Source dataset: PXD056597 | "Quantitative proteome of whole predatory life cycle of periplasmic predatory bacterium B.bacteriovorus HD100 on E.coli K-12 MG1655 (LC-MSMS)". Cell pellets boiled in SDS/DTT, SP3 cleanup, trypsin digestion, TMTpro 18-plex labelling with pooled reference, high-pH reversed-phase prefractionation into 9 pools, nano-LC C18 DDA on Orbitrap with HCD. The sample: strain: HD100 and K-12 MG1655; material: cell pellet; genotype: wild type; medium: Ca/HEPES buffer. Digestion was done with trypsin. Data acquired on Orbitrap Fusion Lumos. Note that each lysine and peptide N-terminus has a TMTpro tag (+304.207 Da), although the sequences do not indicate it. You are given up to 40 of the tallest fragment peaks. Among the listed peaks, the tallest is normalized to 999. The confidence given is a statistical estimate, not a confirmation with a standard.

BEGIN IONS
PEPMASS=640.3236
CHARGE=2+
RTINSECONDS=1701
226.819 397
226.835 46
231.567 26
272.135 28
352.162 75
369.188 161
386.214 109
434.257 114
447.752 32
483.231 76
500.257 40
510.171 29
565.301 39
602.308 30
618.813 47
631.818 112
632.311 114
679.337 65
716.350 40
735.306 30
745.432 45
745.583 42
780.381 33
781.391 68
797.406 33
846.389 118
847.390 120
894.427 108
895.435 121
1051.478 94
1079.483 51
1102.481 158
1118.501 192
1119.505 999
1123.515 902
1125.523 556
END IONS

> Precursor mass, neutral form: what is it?
The value is 1278.633 Da, the product of (m/z − 1.00728) and 2.

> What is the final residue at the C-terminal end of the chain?
That is arginine (R).

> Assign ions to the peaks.
y_3 +PNR: 386.214
y_4 +N: 500.257
y_7 +MNT: 846.389
b_1 +E: 434.257
b_2 +M: 565.301
b_3 +N: 679.337
b_4 +T: 780.381
b_5 +N: 894.427
y_2-NH3: 272.135
y_3-NH3: 369.188
y_4-NH3: 483.231
prec-NH3++: 631.818
y_7 13C: 847.390
b_5 13C: 895.435

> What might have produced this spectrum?
* EMNTNPNR (high, 99%)

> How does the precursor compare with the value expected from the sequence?
m/z calculated: 640.3228. Resulting error: +1.2 ppm.

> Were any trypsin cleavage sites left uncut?
None present.

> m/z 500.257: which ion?
Assignment for m/z 500.257: y_4, i.e. the last 4 residues (NPNR), charge 1+.